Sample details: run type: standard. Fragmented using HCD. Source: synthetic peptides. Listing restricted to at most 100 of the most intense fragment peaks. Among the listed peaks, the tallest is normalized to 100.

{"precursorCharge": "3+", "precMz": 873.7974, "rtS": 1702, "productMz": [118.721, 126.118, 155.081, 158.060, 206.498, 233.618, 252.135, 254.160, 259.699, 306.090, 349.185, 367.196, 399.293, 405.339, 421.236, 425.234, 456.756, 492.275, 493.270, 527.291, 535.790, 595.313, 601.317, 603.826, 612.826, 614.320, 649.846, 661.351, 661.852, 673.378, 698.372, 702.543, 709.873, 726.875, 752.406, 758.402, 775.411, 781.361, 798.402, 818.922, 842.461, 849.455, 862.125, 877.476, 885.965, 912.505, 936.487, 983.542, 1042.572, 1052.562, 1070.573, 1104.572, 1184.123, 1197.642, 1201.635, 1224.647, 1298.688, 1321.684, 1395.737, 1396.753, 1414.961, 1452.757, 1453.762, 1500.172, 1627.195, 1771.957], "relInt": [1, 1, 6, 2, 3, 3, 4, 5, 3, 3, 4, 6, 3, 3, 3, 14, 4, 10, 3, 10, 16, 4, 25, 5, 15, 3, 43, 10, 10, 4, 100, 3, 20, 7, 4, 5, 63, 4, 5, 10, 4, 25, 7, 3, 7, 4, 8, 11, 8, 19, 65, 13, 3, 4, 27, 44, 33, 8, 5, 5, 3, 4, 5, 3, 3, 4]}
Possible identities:
- RPPPGPAPAAASPGPPPPASPPGAPASPR [confident, 98%]
Mods: none
Formula: C118H183N35O33
Calculated mass: 2618.3718 Da
Mass error: -0.5 ppm
Explained intensity: 89%
Bond coverage: 15 of 28
Precursor neutral mass: 2618.370 Da
Peak assignments: 698.372 -> y15++; 1070.573 -> b12; 775.411 -> y17++; 1224.647 -> b14; 649.846 -> y14++; 1298.688 -> y14; 1201.635 -> y13; 849.455 -> y9; 601.317 -> y13++; 709.873 -> b16++; 1052.562 -> b12-H2O; 535.790 -> b12++; 612.826 -> b14++; 425.234 -> y9++; 1104.572 -> y12; 983.542 -> b11; 661.852 -> b15++ isotope; 492.275 -> b11++; 661.351 -> b15++; 818.922 -> y18++; 527.291 -> y5; 1321.684 -> b15; 936.487 -> y10; 1042.572 -> a12; 885.965 -> b20++; 726.875 -> y16++; 155.081 -> internal PG; 254.160 -> b2; 758.402 -> b17++; 1395.737 -> y15; 603.826 -> b14-H2O++; 1453.762 -> y16 isotope; 456.756 -> b10++; 842.461 -> b19++; 912.505 -> b10; 252.135 -> internal PPG; 1452.757 -> y16; 673.378 -> b7; 349.185 -> internal PPPG; 752.406 -> y8; 421.236 -> b9++